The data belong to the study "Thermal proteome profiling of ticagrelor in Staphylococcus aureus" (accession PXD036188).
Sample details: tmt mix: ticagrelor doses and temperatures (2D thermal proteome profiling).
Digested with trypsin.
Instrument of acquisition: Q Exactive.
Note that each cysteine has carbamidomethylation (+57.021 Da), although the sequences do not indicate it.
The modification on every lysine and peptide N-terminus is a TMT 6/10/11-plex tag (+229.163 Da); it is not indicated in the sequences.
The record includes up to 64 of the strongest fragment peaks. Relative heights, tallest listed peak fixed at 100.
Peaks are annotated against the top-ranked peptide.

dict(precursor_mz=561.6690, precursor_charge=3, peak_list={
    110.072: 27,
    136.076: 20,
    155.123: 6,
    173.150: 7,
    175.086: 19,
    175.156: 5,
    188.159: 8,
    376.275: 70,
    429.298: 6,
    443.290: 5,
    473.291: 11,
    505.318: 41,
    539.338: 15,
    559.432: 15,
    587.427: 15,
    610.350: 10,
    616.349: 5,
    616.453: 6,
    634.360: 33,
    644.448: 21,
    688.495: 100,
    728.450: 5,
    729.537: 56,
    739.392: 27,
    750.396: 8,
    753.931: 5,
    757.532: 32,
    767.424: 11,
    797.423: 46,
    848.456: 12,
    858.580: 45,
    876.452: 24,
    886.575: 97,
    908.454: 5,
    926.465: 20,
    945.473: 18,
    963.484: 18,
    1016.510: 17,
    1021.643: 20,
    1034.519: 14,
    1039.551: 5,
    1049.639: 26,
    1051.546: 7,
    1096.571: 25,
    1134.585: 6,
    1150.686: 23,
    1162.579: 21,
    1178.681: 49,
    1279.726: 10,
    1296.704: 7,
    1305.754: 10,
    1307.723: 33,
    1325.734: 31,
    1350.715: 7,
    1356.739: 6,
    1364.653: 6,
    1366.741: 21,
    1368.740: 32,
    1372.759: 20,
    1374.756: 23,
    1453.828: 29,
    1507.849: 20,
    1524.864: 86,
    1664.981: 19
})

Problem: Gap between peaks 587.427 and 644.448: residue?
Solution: The interval measures 57.021 and matches glycine (G), residue mass 57.021.

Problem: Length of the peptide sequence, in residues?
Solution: A total of 8 residues.

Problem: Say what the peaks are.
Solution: 136.076 immonium Y | 376.275 y1 | 505.318 y2 | 559.432 a1 | 587.427 b1 | 616.349 y3-H2O | 616.453 a2 | 634.360 y3 | 644.448 b2 | 729.537 a3 | 757.532 b3 | 797.423 y4 | 858.580 a4 | 886.575 b4 | 908.454 y5-H2O | 926.465 y5 | 1021.643 a5 | 1039.551 y6 | 1049.639 b5 | 1096.571 y7 | 1150.686 a6 | 1178.681 b6 | 1279.726 a7 | 1307.723 b7

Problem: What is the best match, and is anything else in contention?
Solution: KGLEYEEK [high]